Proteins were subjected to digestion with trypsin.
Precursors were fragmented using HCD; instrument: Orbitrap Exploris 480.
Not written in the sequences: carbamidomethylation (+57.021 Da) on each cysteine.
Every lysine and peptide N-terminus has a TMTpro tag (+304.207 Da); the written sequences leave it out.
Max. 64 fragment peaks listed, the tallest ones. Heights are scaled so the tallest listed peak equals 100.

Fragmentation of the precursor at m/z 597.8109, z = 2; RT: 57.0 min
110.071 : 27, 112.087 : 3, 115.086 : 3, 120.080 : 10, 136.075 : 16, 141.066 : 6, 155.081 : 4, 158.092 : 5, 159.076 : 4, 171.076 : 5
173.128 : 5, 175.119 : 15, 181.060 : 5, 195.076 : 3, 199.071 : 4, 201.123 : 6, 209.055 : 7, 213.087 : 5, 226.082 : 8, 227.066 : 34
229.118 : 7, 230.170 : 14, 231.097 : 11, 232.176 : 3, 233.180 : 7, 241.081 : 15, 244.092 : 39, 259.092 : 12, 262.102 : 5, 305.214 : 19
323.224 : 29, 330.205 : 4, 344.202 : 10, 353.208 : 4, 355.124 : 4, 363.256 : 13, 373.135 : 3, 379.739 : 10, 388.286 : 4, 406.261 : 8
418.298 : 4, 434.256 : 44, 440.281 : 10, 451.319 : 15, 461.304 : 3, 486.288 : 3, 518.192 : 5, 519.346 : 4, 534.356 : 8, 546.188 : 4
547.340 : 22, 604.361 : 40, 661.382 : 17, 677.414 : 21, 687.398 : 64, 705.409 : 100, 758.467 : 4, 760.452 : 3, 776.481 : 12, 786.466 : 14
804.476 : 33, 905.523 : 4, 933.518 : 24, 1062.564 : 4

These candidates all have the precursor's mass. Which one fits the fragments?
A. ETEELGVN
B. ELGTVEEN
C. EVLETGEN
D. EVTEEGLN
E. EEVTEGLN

Candidate B: ELGTVEEN. b and y ions with a match: 2 for A, 8 for B, 4 for C, 2 for D and 2 for E.

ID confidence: almost certain, 99%
Fragment matches:
y2 +EN: 262.102
b1 +E: 434.256
b2 +L: 547.340
b3 +G: 604.361
b4 +T: 705.409
b5 +V: 804.476
b6 +E: 933.518
b7 +E: 1062.564
y2-18: 244.092
y3-18: 373.135
b4-18: 687.398
b5-18: 786.466
a1: 406.261
a2: 519.346
a4: 677.414
a5: 776.481
a6: 905.523
GT-18 internal: 141.066
GT internal: 159.076
TV-28 internal: 173.128
TV internal: 201.123
VE internal: 229.118
EE-28 internal: 231.097
EE-18 internal: 241.081
EE internal: 259.092
cleaved tag: 305.214